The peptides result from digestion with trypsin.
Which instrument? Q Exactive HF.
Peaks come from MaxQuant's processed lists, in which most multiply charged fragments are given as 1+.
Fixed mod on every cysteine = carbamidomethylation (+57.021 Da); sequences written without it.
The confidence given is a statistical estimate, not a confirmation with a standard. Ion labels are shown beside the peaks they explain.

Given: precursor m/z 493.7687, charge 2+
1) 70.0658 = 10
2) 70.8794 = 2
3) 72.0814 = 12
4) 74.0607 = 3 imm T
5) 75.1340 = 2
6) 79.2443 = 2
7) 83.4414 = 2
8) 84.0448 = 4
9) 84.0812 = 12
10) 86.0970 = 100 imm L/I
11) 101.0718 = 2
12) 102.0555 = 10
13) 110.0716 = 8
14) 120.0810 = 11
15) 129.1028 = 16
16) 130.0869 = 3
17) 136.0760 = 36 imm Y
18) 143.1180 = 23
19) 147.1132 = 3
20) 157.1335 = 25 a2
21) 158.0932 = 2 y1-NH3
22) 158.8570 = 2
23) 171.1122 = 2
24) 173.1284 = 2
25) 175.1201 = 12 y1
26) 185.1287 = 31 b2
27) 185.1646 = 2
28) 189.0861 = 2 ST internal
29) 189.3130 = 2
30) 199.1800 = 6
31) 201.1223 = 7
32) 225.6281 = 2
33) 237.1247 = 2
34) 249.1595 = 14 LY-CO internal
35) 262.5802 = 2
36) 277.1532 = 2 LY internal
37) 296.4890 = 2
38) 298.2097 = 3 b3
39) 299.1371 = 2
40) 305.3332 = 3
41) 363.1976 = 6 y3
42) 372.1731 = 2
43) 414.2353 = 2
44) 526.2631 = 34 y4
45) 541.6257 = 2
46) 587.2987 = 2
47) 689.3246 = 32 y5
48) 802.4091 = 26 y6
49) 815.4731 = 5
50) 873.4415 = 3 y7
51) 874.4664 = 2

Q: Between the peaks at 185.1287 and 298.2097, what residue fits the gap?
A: The match is leucine or isoleucine (L/I): gap 113.0810, residue mass 113.0841.

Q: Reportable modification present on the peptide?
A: No modifications to list.

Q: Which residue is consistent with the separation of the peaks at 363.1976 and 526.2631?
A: The gap is 163.0655, which matches tyrosine (Y), residue mass 163.0633.

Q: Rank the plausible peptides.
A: LALYYSTR - firm

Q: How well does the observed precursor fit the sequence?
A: Theoretical m/z 493.7689; mass error -0.4 ppm.

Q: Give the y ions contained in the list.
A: y1, y3, y4, y5, y6 and y7.

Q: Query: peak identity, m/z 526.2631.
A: m/z 526.2631 is identified as y4, representing the last 4 residues (YSTR), charge 1+.

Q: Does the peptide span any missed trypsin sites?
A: Zero missed sites.